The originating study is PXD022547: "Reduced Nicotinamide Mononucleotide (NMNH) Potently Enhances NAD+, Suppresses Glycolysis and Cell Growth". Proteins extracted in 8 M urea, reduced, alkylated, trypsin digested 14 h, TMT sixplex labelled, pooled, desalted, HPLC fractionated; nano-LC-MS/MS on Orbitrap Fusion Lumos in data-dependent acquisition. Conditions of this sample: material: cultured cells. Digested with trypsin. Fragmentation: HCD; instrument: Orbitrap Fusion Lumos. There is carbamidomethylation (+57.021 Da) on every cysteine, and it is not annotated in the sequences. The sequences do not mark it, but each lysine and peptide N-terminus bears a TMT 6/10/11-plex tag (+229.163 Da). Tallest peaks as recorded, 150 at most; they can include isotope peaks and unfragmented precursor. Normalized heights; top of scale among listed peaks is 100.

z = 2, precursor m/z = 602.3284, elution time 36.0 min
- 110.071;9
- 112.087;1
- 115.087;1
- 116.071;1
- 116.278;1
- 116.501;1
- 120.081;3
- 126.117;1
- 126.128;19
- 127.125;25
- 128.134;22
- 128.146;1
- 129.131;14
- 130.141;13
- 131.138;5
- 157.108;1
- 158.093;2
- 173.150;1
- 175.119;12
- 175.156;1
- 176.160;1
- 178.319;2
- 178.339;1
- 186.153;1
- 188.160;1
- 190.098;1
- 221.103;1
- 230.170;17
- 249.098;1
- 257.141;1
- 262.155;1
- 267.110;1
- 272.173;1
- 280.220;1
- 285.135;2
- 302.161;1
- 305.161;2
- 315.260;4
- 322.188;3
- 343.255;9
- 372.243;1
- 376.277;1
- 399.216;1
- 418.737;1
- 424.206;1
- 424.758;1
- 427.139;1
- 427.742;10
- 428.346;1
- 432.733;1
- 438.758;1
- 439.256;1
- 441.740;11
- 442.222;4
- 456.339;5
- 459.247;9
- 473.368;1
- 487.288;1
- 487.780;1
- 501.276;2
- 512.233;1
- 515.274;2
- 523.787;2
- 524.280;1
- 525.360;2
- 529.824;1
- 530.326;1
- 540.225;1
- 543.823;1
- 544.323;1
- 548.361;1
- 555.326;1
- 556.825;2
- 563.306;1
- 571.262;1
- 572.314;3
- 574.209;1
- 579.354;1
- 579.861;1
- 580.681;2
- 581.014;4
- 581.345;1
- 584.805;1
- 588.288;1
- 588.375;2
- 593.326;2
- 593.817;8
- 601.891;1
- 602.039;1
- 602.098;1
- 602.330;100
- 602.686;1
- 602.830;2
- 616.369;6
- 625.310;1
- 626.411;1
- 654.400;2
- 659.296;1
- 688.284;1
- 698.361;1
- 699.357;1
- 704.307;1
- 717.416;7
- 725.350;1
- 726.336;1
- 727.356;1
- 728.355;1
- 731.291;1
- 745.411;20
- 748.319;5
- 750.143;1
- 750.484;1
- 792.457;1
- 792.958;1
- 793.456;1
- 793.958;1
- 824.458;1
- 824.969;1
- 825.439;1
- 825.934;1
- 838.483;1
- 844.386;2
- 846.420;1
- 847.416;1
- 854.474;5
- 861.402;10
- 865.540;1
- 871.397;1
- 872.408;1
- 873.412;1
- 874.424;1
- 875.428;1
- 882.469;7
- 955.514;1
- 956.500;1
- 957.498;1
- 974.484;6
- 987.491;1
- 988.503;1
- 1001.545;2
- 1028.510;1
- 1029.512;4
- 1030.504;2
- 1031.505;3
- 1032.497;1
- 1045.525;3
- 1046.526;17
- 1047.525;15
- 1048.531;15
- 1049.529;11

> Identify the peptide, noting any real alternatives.
LLCEHFR, probability 0.99

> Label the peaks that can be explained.
- 175.119: y(1)
- 322.188: y(2)
- 459.247: y(3)
- 588.288: y(4)
- 748.319: y(5)
- 861.402: y(6)
- 343.255: b(1)
- 456.339: b(2)
- 616.369: b(3)
- 745.411: b(4)
- 882.469: b(5)
- 441.740: b(5)++
- 515.274: b(6)++
- 157.108: y(1)-H2O
- 158.093: y(1)-NH3
- 305.161: y(2)-NH3
- 442.222: y(3)-NH3
- 571.262: y(4)-NH3
- 731.291: y(5)-NH3
- 844.386: y(6)-NH3
- 432.733: b(5)-H2O++
- 315.260: a(1)
- 428.346: a(2)
- 588.375: a(3)
- 717.416: a(4)
- 854.474: a(5)
- 593.326: parent-H2O++
- 593.817: parent-NH3++
- 602.330: parent++
- 249.098: internal-EH-H2O
- 257.141: internal-HF-CO
- 267.110: internal-EH
- 285.135: internal-HF
- 427.139: internal-CEH
- 540.225: internal-LCEH
- 574.209: internal-CEHF
- 110.071: Imm-H
- 112.087: Imm-R-NH3
- 120.081: Imm-F
- 230.170: whole tag
- 126.117: reporter ion
- 126.128: reporter ion
- 127.125: reporter ion
- 128.134: reporter ion
- 129.131: reporter ion
- 130.141: reporter ion
- 131.138: reporter ion
- 602.830: parent++ 13C

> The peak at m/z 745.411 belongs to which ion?
It is b(4) at m/z 745.411: the first 4 residues (LLCE), charge 1+.